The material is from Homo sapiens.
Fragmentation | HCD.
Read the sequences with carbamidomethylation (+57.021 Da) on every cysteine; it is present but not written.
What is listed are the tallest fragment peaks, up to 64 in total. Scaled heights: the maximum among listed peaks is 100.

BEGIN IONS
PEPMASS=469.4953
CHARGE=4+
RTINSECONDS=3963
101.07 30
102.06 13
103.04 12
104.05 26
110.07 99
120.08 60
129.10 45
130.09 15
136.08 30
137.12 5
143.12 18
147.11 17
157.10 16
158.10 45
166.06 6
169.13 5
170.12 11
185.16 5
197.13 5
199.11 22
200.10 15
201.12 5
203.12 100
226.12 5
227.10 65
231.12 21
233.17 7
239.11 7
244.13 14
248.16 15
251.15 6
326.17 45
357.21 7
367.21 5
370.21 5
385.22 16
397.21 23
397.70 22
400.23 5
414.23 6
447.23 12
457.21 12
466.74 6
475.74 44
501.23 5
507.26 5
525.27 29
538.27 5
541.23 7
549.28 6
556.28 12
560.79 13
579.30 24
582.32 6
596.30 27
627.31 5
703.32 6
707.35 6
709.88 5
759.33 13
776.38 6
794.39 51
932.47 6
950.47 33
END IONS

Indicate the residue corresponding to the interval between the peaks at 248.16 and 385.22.
The gap comes to 137.06. The residue that fits is histidine (H), residue mass 137.06.

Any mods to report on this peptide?
No, nothing to report.

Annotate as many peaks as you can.
m/z 147.11: y1 +K
m/z 248.16: y2 +T
m/z 385.22: y3 +H
m/z 579.30: y5 +GH
m/z 707.35: y6 +Q
m/z 794.39: y7 +S
m/z 397.70: y7++
m/z 447.23: y8++ +V
m/z 950.47: y9 +G
m/z 475.74: y9++
m/z 525.27: y10++ +V
m/z 560.79: y11++ +A
m/z 709.88: y14++ +VAQ
m/z 231.12: b2 +MV
m/z 457.21: b4 +PE
m/z 556.28: b5 +V
m/z 627.31: b6 +A
m/z 129.10: y1-H2O
m/z 130.09: y1-NH3
m/z 367.21: y3-H2O
m/z 776.38: y7-H2O
m/z 932.47: y9-H2O
m/z 466.74: y9-H2O++
m/z 538.27: b5-H2O
m/z 203.12: a2
m/z 157.10: internal VG
m/z 169.13: internal VP-CO
m/z 197.13: internal VP
m/z 199.11: internal PE-CO
m/z 200.10: internal AQ
m/z 226.12: internal GVS-H2O
m/z 227.10: internal PE
m/z 239.11: internal HT
m/z 244.13: internal GVS
m/z 326.17: internal VPE
m/z 370.21: internal VAQA
m/z 397.21: internal PEVA
m/z 596.30: internal PEVAQA
m/z 101.07: imm Q
m/z 102.06: imm E
m/z 104.05: imm M
m/z 110.07: imm H

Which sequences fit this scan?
{"MVPEVAQAVGVSQGHHTK": 0.99}

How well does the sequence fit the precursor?
That is an error of +2.8 ppm, since the calculated m/z is 469.4940.